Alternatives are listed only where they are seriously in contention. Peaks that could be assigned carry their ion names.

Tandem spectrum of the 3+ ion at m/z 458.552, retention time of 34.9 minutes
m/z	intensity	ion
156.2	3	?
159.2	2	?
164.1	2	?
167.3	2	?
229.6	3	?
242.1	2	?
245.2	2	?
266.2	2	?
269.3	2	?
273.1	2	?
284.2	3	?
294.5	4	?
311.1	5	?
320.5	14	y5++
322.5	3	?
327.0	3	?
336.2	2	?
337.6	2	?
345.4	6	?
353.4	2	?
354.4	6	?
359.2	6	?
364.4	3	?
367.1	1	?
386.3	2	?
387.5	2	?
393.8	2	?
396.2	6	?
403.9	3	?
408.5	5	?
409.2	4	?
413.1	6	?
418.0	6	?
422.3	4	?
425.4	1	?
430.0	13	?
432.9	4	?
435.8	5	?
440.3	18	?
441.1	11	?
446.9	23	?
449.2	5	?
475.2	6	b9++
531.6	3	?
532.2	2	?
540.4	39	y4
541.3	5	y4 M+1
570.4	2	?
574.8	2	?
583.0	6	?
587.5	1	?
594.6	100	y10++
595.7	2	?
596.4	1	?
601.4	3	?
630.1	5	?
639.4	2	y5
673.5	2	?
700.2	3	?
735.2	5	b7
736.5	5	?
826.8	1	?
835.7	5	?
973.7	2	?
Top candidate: DASKGEFVDMFK
Confidence: 0.99
Other contenders: n/a
PTMs: none
Molecular formula: C61H92N14O20S
Theoretical neutral mass: 1372.6333 Da
Bonds covered: 4 of 11
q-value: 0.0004
Species: Acetobacterium wieringae
Residues the ladder does not order: D1-A2, S3-F7, M10-K12

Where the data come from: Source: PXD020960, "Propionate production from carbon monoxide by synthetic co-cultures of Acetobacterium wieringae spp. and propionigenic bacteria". Organisms in this study: Acetobacterium wieringae and Anaerotignum neopropionicum DSM 3847. Cell pellets lysed in SDS buffer with sonication; 60 µg protein run shortly on SDS-PAGE, lane cut into four slices, reduced, alkylated, in-gel trypsin digested, C18 cleanup; nanoLC C18 reversed phase, LTQ-Orbitrap XL positive mode, data-dependent CID MS/MS, label-free quantitation. Recorded for this sample: strain: Acetobacterium wieringae strain JM + Anaerotignum neopropionicum DSM 3847; material: cell pellet; treatment: carbon monoxide with 20 mM acetate; medium: basal medium with 1 mM formate, 0.1 g/L yeast extract, 20 mM acetate, CO/N2/CO2 (50:30:20) headspace; time: day 15; extract: SDS lysate, in-gel trypsin digest; fraction: gel slice 1. Digested with trypsin. Fragmented by CID. Low-resolution MS/MS; allow 0.5 m/z on fragment masses.